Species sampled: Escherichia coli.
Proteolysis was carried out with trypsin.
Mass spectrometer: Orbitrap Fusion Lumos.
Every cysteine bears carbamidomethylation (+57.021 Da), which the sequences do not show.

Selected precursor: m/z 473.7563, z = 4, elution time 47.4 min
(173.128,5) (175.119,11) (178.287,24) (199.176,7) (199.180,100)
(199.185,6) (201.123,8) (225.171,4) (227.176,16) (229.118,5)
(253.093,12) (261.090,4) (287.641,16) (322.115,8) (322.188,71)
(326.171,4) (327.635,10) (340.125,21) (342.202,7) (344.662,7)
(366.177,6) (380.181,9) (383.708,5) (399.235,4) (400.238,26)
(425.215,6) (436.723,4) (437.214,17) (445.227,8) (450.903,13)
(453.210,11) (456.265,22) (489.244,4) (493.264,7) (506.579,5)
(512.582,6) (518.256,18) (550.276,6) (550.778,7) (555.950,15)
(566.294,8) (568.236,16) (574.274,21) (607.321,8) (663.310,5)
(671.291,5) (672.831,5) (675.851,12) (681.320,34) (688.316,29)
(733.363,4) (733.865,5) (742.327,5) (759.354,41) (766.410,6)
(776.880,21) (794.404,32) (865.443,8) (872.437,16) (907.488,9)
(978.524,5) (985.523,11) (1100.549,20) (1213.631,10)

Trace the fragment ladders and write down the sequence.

From precursor m/z 473.7563 and charge 4+, the neutral mass comes to 1890.996 Da.

We read the y series from the C-terminus, starting from water plus a proton (19.018):
y1 175.119: +156.101 = R
y2 322.188: +147.069 = F
y3 437.214: +115.026 = D
y4 574.274: +137.060 = H
y5 688.316: +114.042 = N
y6 759.354: +71.038 = A
y7 872.437: +113.083 = L/I
y8 985.523: +113.086 = L/I
y9 1100.549: +115.026 = D
y10 1213.631: +113.082 = L/I
The whole peptide (MH+) lies 678.37 above the last y ion, matching residues not identified by this step

Reading the b ions from the N-terminus, with a proton (1.007) as the start:
b2 227.176: +226.169 = maybe L/I + L/I
b 907.488: +680.312 = residues not identified by this step

b 227.176 plus y 1213.631 differs from the neutral mass plus two protons by 452.20 = residues not identified by this step

Sequence with mass gaps: (226.169 Da)(452.20 Da)LDLLANHDFR. Each L may be isoleucine.

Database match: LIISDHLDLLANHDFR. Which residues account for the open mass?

Gap 226.169 -> LI (226.168)
Gap 452.20 -> ISDH (452.202)
Peptide mass: 1890.995 Da (calculated).

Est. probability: 99%
Annotation: 175.119: y1, 322.188: y2, 437.214: y3, 574.274: y4, 287.641: y4^2, 688.316: y5, 344.662: y5^2, 759.354: y6, 380.181: y6^2, 872.437: y7, 436.723: y7^2, 985.523: y8, 493.264: y8^2, 1100.549: y9, 550.778: y9^2, 1213.631: y10, 607.321: y10^2, 675.851: y11^2, 450.903: y11^3, 733.363: y12^2, 489.244: y12^3, 776.880: y13^2, 518.256: y13^3, 555.950: y14^3, 227.176: b2, 907.488: b8, 671.291: y5-17, 742.327: y6-17, 199.180: a2, 173.128: IS-28 internal, 201.123: IS internal, 229.118: LD internal, 253.093: DH internal, 322.115: SDH-18 internal, 340.125: SDH internal, 342.202: LDL internal, 366.177: DHL internal, 453.210: ISDH internal, 733.865: y12^2 M+1